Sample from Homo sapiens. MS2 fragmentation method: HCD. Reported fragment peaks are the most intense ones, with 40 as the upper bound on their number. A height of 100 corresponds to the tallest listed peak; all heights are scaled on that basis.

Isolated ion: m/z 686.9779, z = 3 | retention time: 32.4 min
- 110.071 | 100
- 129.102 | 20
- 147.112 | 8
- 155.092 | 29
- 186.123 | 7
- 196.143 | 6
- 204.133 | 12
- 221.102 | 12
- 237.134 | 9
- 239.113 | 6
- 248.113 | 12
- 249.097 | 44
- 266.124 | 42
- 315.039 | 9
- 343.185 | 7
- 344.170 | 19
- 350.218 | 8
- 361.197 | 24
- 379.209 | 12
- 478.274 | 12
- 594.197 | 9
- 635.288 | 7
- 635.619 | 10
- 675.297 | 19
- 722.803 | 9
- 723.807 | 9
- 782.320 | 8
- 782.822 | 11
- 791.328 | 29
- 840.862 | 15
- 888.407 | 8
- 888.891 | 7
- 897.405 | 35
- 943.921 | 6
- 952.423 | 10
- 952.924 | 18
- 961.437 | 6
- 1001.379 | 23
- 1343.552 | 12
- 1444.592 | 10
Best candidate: HQIVHTGERPHGC(cam)GEC(cam)GK
Posterior probability: 99%
Modifications: carbamidomethylation on C13 and carbamidomethylation on C16 | Formula: C83H131N31O27S2 | Monoisotopic mass: 2057.9272 Da | Precursor error: -7.4 ppm | Matched intensity: 80% | Source protein: Zinc finger protein 792 (ZNF792, Q3KQV3) | Measured neutral mass: 2057.912 Da
What each peak is:
| m/z | ion |
|---|---|
| 147.112 | y1 |
| 204.133 | y2 |
| 1001.379 | y9 |
| 1343.552 | y12 |
| 1444.592 | y13 |
| 722.803 | y13^2+ |
| 791.328 | y14^2+ |
| 840.862 | y15^2+ |
| 897.405 | y16^2+ |
| 961.437 | y17^2+ |
| 266.124 | b2 |
| 379.209 | b3 |
| 478.274 | b4 |
| 129.102 | y1-H2O |
| 186.123 | y2-H2O |
| 782.320 | y14-H2O^2+ |
| 782.822 | y14-NH3^2+ |
| 888.407 | y16-H2O^2+ |
| 888.891 | y16-NH3^2+ |
| 952.423 | y17-H2O^2+ |
| 952.924 | y17-NH3^2+ |
| 248.113 | b2-H2O |
| 249.097 | b2-NH3 |
| 361.197 | b3-H2O |
| 221.102 | internal-HT-H2O |
| 237.134 | internal-VH |
| 239.113 | internal-HT |
| 350.218 | internal-IVH |
| 110.071 | imm. H |